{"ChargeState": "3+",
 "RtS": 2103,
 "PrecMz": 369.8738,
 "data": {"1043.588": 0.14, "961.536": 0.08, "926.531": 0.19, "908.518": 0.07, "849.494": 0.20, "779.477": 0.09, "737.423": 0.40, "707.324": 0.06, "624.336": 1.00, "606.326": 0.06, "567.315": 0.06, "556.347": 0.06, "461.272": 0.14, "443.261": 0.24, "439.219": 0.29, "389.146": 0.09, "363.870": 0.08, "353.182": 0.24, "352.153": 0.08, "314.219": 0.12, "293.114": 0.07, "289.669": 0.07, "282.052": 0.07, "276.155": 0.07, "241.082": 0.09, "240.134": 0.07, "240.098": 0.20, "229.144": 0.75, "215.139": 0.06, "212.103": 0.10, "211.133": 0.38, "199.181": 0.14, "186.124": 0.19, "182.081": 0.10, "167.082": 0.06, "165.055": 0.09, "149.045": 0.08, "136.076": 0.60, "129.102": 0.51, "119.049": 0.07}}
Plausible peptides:
1. QELIGKKEY [99%]
Backbone bonds with an ion: 5 of 8
Protein: Mis18-binding protein 1 (MIS18BP1, Q6P0N0)
Position in protein: 582-590
Taxon: Homo sapiens
Fragment matches:
y1: 182.08
y3: 439.22
y4: 567.32
y5: 624.34
y6: 737.42
b8: 926.53
y2-H2O: 293.11
y5-H2O: 606.33
y8-H2O: 961.54
b2-H2O: 240.10
b2-NH3: 241.08
b3-H2O: 353.18
b7-H2O: 779.48
b8-H2O: 908.52
precursor-H2O+++: 363.87
int(GK): 186.12
int(GKK): 314.22
int(GKKE): 443.26
immonium Y: 136.08

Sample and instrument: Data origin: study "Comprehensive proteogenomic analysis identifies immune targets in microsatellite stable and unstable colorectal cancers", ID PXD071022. Sample: Homo sapiens. Protease digestion: not performed. Data acquired on Orbitrap Ascend.